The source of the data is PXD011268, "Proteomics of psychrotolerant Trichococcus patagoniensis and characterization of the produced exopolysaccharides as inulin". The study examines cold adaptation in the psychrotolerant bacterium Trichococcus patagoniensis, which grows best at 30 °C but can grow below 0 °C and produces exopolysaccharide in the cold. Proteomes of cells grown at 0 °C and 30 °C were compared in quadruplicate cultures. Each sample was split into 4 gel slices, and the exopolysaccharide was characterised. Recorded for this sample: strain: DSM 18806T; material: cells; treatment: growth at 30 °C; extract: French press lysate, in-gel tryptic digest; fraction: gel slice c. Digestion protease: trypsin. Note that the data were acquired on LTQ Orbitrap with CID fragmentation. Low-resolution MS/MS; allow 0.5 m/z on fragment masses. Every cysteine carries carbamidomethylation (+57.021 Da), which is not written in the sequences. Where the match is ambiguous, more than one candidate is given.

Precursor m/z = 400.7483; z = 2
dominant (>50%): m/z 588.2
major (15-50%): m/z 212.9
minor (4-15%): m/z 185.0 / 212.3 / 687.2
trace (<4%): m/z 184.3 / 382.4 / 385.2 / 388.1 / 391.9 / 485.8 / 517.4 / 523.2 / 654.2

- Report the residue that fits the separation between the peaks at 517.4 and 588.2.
  Difference 70.8, in line with alanine (A) (residue mass 71.0).

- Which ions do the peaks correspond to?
  517.4 -> y5, 588.2 -> y6 +A, 687.2 -> y7 +V, 212.9 -> b2 +LV, 185.0 -> a2

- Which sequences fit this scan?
  LVAEGIAK 0.99